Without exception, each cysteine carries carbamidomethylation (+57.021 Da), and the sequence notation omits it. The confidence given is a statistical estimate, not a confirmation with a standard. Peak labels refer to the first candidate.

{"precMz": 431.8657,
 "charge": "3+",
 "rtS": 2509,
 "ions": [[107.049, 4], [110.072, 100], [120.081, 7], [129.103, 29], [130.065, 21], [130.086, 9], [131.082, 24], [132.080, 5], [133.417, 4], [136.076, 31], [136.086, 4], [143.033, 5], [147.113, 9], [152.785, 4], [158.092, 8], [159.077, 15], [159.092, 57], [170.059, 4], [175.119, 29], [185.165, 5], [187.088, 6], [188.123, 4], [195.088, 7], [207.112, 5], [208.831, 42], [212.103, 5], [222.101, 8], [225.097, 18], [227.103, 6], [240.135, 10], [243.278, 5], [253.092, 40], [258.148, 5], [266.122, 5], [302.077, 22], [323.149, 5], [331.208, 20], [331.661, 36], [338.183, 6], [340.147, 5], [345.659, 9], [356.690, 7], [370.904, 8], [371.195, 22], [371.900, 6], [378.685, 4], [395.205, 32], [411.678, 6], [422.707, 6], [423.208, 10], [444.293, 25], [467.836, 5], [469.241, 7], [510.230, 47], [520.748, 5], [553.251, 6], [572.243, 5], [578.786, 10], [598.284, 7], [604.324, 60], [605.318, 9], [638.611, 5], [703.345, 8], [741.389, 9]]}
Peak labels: {"136.076": "immonium Y", "158.092": "y1-NH3", "159.092": "immonium W", "175.119": "y1", "240.135": "b2-H2O", "258.148": "b2", "338.183": "y2", "340.147": "y5-NH3 2+", "395.205": "y3", "510.230": "y4", "598.284": "b6"}
Call: KEPEGGWDGYR
Probability: 99%
Modified residues: none | Molecular formula: C57H80N16O19 | Monoisotopic mass: 1292.5786 Da | Precursor mass error: -2.5 ppm | Share of listed intensity explained: 25% | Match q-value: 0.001 | Order not shown by the fragments: K1-E2, P3-G6

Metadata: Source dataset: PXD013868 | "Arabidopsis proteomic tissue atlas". Sample from Arabidopsis thaliana. The sample: strain: Columbia-0; genotype: wild type. The digestion used trypsin. Precursors were fragmented using HCD; instrument: Q Exactive HF.